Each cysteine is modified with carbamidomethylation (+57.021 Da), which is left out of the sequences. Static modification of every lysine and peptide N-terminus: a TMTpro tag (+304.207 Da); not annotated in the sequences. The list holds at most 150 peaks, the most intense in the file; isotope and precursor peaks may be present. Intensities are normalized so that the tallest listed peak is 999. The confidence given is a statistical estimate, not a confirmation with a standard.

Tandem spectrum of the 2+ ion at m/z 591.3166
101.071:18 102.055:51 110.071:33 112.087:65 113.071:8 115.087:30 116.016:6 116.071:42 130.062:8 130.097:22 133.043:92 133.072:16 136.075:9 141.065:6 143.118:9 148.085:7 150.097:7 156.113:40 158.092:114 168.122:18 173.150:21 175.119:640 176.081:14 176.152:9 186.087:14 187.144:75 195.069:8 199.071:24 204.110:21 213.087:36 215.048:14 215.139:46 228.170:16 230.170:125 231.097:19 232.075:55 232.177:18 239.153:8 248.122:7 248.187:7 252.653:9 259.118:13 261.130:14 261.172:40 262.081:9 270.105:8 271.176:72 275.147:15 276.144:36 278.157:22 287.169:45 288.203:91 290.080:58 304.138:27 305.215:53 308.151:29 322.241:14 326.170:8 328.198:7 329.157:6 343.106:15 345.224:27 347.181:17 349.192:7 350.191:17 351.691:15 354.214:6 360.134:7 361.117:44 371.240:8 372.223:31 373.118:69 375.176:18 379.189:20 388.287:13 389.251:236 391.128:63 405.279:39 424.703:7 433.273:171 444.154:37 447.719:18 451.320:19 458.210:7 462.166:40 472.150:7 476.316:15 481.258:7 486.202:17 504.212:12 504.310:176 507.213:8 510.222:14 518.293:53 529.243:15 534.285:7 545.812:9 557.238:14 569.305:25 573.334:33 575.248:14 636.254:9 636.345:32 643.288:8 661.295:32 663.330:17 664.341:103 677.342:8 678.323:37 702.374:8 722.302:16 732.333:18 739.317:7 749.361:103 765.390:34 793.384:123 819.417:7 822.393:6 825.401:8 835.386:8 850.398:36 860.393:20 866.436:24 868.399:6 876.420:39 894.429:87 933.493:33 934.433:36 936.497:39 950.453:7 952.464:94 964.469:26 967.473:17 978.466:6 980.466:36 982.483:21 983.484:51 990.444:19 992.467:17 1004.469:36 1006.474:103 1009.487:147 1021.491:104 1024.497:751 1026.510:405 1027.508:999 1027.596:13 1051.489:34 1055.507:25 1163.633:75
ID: QACETLR
Confidence in the match: 99%
Formula: C42[13C]7H85N13[15N]2O16S
Theoretical neutral mass: 1180.6195 Da
Precursor error: -0.7 ppm
Share of listed intensity explained: 37%
Bonds covered: 6 of 6
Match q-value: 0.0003
From protein: Peroxisomal targeting signal 1 receptor (PEX5, P50542)
Position in protein: 421-427
Neutral mass: 1180.619 Da
Residues the ladder does not order: none
Labelled peaks:
101.071,Q immonium
102.055,E immonium
112.087,R-NH3 immonium
133.043,C(cam) immonium
158.092,y1-NH3
175.119,y1
271.176,y2-NH3
288.203,y2
305.215,intact tag
343.106,int. ACE-H2O
361.117,int. ACE
371.240,y3-H2O
372.223,y3-NH3
373.118,int. CET-H2O
389.251,y3
391.128,int. CET
405.279,a1
433.273,b1
462.166,int. ACET
476.316,a2
504.212,int. CETL
504.310,b2
518.293,y4
636.345,a3
661.295,y5-NH3
664.341,b3
678.323,y5
732.333,y6-NH3
749.361,y6
765.390,a4
793.384,b4
866.436,a5
876.420,b5-H2O
894.429,b5

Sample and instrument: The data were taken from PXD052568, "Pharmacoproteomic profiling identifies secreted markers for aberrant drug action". The sample was sourced from Homo sapiens. Sample conditions: strain: HepaRG. Proteins were proteolysed with trypsin.